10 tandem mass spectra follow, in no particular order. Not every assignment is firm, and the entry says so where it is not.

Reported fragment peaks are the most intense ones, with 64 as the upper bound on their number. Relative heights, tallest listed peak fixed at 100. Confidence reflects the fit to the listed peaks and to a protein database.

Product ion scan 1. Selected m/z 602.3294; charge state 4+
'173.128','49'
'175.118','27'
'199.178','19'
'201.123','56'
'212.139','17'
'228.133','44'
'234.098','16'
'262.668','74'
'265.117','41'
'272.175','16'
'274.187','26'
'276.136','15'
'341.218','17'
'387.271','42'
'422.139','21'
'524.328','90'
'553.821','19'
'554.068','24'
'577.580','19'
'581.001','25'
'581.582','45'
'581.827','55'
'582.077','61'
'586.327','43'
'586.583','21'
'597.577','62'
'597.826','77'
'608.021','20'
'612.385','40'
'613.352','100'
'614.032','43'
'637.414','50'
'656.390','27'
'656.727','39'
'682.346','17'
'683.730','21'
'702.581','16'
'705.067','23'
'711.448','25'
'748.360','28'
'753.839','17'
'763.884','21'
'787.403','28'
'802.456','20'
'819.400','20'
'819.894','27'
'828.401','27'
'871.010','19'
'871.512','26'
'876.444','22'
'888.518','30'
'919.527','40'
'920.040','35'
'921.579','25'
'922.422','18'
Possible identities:
- EYM[+15.9949]KPHVRPIMQELLHIVR picked at isotope +1 [highly likely]
- EYMKPHVRPIM[+15.9949]QELLHIVR picked at isotope +1 [less likely]
Monoisotopic mass: 2404.2872 Da | From protein: Importin-8 (IPO8, O15397)
Fragment assignments (top candidate): 175.12 = y1, 274.19 = y2, 387.27 = y3, 524.33 = y4, 262.67 = y4^2, 637.41 = y5, 871.01 = y14^2, 581.00 = y14^3, 919.53 = y15^2, 613.35 = y15^3, 705.07 = y17^3, 763.88 = b12^2, 828.40 = b13^2, 422.14 = b3-H2O, 819.40 = b13-H2O^2, 819.89 = b13-NH3^2, 876.44 = b14-NH3^2, 265.12 = a2, 597.58 = p-H2O^4, 597.83 = p-NH3^4, 276.14 = M[+15.9949]K internal, 871.51 = y14^2 isotope, 920.04 = y15^2 isotope

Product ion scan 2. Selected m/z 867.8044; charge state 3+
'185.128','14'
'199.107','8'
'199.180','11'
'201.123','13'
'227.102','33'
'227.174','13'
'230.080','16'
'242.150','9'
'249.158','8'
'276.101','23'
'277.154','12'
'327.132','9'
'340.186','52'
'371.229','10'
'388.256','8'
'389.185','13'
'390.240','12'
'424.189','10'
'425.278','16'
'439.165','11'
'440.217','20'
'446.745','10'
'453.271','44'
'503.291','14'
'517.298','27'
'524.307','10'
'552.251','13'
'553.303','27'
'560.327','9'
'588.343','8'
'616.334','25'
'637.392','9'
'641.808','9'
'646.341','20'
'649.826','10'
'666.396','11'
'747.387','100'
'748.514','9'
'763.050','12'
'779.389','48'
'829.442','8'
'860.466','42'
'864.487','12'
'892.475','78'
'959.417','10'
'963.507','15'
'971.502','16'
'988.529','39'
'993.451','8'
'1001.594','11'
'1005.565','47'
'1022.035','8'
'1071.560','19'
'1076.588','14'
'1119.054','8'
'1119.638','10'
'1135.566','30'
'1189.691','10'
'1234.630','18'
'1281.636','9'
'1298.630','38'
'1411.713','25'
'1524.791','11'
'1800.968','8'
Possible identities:
- ALPELIYYIILYM[+15.9949]QITEEQIK picked at isotope +1 [almost certain]
Monoisotopic mass: 2599.3859 Da | From protein: Importin-9 (IPO9, Q96P70)
Fragment assignments: 388.26 = y3, 517.30 = y4, 646.34 = y5, 747.39 = y6, 860.47 = y7, 988.53 = y8, 1135.57 = y9, 1298.63 = y10, 649.83 = y10^2, 1411.71 = y11, 1524.79 = y12, 185.13 = b2, 524.31 = b5, 637.39 = b6, 963.51 = b8, 1189.69 = b10, 371.23 = y3-NH3, 971.50 = y8-NH3, 1071.56 = y9-CH4SO, 1234.63 = y10-CH4SO, 199.11 = PE-CO internal, 199.18 = LI-CO internal, 227.10 = PE internal, 227.17 = LI internal, 242.15 = QI internal, 249.16 = IY-CO internal, 276.10 = M[+15.9949]Q internal, 277.15 = IY internal, 327.13 = YY internal, 340.19 = LPE internal, 389.19 = M[+15.9949]QI internal, 390.24 = LIY internal, 424.19 = LYM[+15.9949] internal, 439.17 = YM[+15.9949]Q internal, 440.22 = IYY internal, 453.27 = LPEL internal, 552.25 = LYM[+15.9949]Q internal, 553.30 = LIYY internal, 616.33 = PELIY internal, 779.39 = PELIYY internal

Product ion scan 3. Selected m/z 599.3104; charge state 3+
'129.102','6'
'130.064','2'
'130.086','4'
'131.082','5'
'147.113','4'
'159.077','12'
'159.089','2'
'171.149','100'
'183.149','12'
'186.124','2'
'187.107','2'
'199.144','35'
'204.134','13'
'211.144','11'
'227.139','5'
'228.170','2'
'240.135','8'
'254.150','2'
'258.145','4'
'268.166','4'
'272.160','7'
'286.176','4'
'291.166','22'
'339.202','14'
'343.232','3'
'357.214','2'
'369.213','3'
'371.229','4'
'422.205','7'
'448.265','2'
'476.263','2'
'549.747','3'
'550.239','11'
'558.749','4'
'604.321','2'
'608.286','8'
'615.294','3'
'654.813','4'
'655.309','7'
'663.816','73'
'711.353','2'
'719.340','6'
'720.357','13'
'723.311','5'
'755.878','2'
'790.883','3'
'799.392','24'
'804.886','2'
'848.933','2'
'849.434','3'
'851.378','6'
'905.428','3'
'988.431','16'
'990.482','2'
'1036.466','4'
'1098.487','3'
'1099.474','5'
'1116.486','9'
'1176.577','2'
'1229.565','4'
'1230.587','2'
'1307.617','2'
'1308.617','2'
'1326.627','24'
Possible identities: unknown

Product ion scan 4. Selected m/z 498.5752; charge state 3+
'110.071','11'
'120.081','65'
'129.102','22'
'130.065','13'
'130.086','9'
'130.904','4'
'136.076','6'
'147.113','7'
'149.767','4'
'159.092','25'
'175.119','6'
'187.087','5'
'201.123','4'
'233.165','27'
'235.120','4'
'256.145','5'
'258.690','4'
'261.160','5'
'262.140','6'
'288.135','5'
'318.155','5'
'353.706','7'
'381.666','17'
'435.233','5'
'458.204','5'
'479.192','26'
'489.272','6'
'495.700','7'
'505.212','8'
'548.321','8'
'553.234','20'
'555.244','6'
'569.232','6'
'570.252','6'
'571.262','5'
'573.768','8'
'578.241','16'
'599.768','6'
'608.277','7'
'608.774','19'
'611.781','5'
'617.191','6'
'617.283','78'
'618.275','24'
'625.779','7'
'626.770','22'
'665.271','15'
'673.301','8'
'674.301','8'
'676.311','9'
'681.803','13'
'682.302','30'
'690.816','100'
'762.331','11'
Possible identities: none found

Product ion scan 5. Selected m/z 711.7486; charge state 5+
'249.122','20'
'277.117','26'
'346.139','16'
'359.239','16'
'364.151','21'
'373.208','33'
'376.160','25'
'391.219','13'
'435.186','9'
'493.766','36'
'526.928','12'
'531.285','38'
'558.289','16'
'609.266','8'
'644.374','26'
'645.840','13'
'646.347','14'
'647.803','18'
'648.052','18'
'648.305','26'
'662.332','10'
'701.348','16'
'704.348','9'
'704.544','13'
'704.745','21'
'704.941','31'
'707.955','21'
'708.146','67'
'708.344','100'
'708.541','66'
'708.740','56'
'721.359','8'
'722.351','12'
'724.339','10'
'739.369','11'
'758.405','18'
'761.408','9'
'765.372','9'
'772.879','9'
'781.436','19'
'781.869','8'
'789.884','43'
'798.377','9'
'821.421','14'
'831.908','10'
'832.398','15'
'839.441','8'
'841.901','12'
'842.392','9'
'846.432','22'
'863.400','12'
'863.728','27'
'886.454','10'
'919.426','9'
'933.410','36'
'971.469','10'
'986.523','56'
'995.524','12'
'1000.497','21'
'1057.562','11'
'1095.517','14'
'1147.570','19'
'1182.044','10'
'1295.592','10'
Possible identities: no peptide assigned

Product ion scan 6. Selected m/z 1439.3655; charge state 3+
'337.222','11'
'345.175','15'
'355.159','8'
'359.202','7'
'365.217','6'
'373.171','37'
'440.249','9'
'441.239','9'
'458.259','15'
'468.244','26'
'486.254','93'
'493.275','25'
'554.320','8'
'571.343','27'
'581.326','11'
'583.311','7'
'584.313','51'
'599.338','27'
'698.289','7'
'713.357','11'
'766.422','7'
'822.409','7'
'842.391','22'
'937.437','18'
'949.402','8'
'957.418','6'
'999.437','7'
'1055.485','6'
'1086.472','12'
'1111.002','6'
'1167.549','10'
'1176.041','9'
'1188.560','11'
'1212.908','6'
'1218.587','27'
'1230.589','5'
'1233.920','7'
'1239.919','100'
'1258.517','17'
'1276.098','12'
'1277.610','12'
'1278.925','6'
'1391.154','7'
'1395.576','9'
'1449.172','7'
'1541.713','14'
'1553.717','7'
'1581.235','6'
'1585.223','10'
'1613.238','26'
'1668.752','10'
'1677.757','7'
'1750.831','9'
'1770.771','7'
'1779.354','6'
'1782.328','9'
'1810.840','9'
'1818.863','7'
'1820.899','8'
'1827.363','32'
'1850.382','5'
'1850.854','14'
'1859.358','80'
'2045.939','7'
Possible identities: unidentified

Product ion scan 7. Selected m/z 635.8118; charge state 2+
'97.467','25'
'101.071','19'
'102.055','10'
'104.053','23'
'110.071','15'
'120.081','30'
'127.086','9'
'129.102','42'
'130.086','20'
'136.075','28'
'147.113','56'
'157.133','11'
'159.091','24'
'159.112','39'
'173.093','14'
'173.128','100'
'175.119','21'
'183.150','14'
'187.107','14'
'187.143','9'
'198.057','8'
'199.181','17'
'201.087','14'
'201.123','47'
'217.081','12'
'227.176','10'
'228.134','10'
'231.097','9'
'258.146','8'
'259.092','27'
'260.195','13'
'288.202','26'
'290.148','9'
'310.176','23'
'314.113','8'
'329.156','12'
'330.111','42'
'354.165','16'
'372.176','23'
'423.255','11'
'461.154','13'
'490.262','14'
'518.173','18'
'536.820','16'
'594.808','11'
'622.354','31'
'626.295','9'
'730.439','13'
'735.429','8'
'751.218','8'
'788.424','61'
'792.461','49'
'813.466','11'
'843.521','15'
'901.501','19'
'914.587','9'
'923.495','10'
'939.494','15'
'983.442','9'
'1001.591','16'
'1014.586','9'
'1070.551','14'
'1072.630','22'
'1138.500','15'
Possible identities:
- EAMM[+15.9949]GLAQIYK [about even]
- EAMM[+15.9949]GLAQLYK [about even]
- EAM[+15.9949]MGLAQIYK [less likely]
Fragment assignments (top candidate): 147.11 = y1, 310.18 = y2, 423.26 = y3, 622.35 = y5, 792.46 = y7, 939.49 = y8, 201.09 = b2, 129.10 = y1-H2O, 130.09 = y1-NH3, 314.11 = b3-H2O, 461.15 = b4-H2O, 518.17 = b5-H2O, 102.06 = a1, 173.09 = a2, 101.07 = immonium Q, 104.05 = immonium M, 136.08 = immonium Y

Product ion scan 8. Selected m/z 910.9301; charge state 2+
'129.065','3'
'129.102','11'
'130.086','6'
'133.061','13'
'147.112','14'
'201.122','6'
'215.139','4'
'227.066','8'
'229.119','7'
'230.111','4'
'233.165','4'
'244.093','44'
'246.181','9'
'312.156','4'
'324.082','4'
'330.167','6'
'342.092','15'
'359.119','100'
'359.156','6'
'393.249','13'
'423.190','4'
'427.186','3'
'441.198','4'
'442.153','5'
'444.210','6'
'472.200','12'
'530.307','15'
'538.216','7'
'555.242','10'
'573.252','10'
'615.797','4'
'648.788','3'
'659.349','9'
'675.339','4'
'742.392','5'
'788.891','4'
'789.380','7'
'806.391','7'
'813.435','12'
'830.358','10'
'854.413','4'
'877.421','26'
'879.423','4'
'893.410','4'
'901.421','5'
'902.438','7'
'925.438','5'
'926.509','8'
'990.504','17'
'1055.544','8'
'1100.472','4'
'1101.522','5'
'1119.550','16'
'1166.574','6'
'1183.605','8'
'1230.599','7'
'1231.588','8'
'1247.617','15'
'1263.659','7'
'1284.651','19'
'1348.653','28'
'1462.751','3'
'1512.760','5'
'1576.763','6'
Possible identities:
- DQDLTQEIAM[+15.9949]EHFVK picked at isotope +1 [almost certain]
Monoisotopic mass: 1818.8458 Da | From protein: A-kinase anchor protein 8-like (AKAP8L, Q9ULX6)
Fragment assignments: 147.11 = y1, 246.18 = y2, 393.25 = y3, 530.31 = y4, 659.35 = y5, 806.39 = y6, 877.42 = y7, 990.50 = y8, 1119.55 = y9, 1247.62 = y10, 1348.65 = y11, 1576.76 = y13, 788.89 = y13^2, 244.09 = b2, 359.12 = b3, 472.20 = b4, 573.25 = b5, 830.36 = b7, 129.10 = y1-H2O, 130.09 = y1-NH3, 742.39 = y6-CH4SO, 813.44 = y7-CH4SO, 926.51 = y8-CH4SO, 1055.54 = y9-CH4SO, 1183.61 = y10-CH4SO, 615.80 = y10-NH3^2, 1284.65 = y11-CH4SO, 1512.76 = y13-CH4SO, 227.07 = b2-NH3, 342.09 = b3-NH3, 555.24 = b5-H2O, 444.21 = a4, 901.42 = p-H2O^2, 201.12 = DL-CO internal, 215.14 = LT internal, 229.12 = DL internal, 230.11 = TQ internal, 312.16 = DLT-H2O internal, 330.17 = DLT internal, 359.16 = TQE internal, 789.38 = y13^2 isotope

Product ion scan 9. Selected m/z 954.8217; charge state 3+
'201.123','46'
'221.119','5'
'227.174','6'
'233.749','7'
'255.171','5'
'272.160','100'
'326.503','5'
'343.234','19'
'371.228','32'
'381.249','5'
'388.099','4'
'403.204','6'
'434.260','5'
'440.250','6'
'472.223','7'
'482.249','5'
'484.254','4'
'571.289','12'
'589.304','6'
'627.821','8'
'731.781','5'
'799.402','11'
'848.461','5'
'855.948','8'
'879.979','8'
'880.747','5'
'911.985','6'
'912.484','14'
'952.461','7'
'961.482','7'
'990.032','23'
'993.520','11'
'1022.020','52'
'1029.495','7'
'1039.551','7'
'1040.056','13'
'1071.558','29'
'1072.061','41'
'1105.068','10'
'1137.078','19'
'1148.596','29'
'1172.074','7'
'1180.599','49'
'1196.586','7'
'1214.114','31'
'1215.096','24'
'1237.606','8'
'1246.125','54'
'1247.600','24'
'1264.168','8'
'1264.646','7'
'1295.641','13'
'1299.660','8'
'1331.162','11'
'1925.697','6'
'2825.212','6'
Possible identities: unknown

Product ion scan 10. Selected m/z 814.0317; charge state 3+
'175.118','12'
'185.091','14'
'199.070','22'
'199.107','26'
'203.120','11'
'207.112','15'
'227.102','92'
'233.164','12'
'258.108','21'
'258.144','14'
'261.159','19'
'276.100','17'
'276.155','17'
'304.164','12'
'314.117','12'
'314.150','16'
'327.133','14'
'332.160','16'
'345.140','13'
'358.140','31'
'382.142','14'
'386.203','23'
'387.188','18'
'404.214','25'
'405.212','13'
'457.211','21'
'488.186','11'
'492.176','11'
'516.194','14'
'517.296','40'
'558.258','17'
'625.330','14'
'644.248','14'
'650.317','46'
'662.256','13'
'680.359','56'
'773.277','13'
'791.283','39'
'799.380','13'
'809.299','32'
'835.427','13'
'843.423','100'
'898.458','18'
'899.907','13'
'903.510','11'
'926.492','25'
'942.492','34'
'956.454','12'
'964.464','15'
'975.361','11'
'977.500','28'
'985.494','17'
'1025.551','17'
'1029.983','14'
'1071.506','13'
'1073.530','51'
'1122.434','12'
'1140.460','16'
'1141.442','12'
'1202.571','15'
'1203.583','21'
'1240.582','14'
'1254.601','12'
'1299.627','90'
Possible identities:
- ESTSEQM[+15.9949]PSFPEMVYYIQEK picked at isotope +1 [almost certain]
Monoisotopic mass: 2438.0658 Da | From protein: Proteasome adapter and scaffold protein ECM29 (ECPAS, Q5VYK3)
Fragment assignments: 276.16 = y2, 404.21 = y3, 517.30 = y4, 680.36 = y5, 843.42 = y6, 942.49 = y7, 1073.53 = y8, 1202.57 = y9, 1299.63 = y10, 650.32 = y10^2, 662.26 = b6, 809.30 = b7, 1140.46 = b10, 258.14 = y2-H2O, 386.20 = y3-H2O, 387.19 = y3-NH3, 199.07 = b2-H2O, 516.19 = b5-H2O, 644.25 = b6-H2O, 791.28 = b7-H2O, 975.36 = b9-H2O, 1122.43 = b10-H2O, 185.09 = PS internal, 199.11 = PE-CO internal, 227.10 = PE internal, 258.11 = EQ internal, 276.10 = QM[+15.9949] internal, 314.15 = PSF-H2O internal, 327.13 = YY internal, 332.16 = PSF internal, 345.14 = SEQ internal, 358.14 = PEM internal, 405.21 = YIQ internal, 457.21 = PEMV internal, 492.18 = SEQM[+15.9949] internal, 558.26 = PSFPE internal, 1203.58 = y9 isotope

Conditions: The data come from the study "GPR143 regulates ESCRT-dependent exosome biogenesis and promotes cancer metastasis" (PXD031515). Sampled organism(s): Homo sapiens. Instrument used: Q Exactive.